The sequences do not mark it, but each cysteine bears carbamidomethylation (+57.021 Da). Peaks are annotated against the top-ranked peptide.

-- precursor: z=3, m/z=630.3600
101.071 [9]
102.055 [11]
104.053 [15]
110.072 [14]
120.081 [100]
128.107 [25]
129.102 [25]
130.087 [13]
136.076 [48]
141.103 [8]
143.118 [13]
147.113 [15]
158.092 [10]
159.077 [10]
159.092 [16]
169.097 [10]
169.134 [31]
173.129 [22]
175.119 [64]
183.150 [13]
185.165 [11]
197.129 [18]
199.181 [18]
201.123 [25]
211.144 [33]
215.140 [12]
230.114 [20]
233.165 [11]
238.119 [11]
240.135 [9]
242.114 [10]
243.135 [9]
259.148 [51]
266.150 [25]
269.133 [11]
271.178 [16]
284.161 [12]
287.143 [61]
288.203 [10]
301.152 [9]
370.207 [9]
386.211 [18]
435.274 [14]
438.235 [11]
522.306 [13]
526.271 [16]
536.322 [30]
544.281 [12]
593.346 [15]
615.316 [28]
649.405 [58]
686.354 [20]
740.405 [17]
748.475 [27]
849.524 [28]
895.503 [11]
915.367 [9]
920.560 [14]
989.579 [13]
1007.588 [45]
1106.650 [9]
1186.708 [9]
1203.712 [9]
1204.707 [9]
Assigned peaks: 175.12 y1; 288.20 y2; 435.27 y3; 536.32 y4; 649.41 y5; 748.48 y6; 849.52 y7; 920.56 y8; 1007.59 y9; 1106.65 y10; 1203.71 y11; 287.14 b2; 386.21 b3; 544.28 b5; 615.32 b6; 686.35 b7; 158.09 y1-NH3; 271.18 y2-NH3; 989.58 y9-H2O; 593.35 y11-H2O++; 269.13 b2-H2O; 526.27 b5-H2O; 128.11 a1; 259.15 a2; 141.10 internal AP-CO; 159.08 internal TG; 169.10 internal AP; 169.13 internal PV-CO; 173.13 internal VT-CO; 197.13 internal PV; 201.12 internal VT; 215.14 internal LT; 230.11 internal TGA; 240.14 internal AAP; 266.15 internal PVS-H2O; 284.16 internal PVS; 301.15 internal TGAA; 104.05 Imm-M; 120.08 Imm-F; 1204.71 y11 M+1
Ranked matches:
1. [Acetyl]-LMVTGAAPVSATVLTFLR, probability 99%
Elemental formula: C86H145N21O24S
From protein: Long-chain-fatty-acid--CoA ligase 1 (ACSL1, P33121)
Position in protein: 430-447
Species: Homo sapiens
Residues whose order the peaks leave open: L1-M2, T4-G5

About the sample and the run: The sample under study is from Homo sapiens. The sample: material: ejaculated spermatozoa. Peptides were produced with trypsin as the protease. The method of fragmentation was HCD.